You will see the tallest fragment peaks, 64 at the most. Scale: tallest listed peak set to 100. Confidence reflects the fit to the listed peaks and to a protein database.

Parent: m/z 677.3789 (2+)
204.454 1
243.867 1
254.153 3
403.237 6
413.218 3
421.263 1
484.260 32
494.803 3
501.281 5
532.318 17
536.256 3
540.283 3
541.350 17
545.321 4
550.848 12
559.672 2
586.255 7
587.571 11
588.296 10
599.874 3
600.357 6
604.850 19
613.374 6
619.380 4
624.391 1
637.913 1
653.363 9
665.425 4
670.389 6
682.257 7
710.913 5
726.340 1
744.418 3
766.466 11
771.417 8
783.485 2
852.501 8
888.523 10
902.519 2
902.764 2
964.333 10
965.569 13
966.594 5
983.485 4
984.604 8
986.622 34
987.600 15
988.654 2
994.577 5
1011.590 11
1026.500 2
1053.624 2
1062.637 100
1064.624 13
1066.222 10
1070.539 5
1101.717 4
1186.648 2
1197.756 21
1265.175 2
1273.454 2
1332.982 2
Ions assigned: 541.350 = y5 | 670.389 = y6 +E | 783.485 = y7 +I | 852.501 = y8 +S(-h2o) | 965.569 = y9 +L | 1062.637 = y10 +P | 653.363 = y6-NH3 | 766.466 = y7-NH3 | 604.850 = y11-NH3 2+ | 484.260 = b5-H2O
Ranked matches:
1) GAYPLS(-h2o)IEPIGVR 0.90
Theoretical neutral mass: 1352.7452 Da; Error: -1.5 ppm; Protein match: Ceruloplasmin (CP, P00450); Observed mass: 1352.743 Da

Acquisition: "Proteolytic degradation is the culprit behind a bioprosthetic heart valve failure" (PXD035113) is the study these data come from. In terms of species, the sample is from Homo sapiens. The study asks which factors drive structural valve deterioration of bioprosthetic heart valves fixed with ethylene glycol diglycidyl ether (EGDE) instead of glutaraldehyde. Proteomes of EGDE-treated bioprosthetic valves explanted because of structural valve deterioration were compared with native aortic valves excised for calcific aortic valve disease. Proteolytic enzyme: trypsin. Acquired on maXis.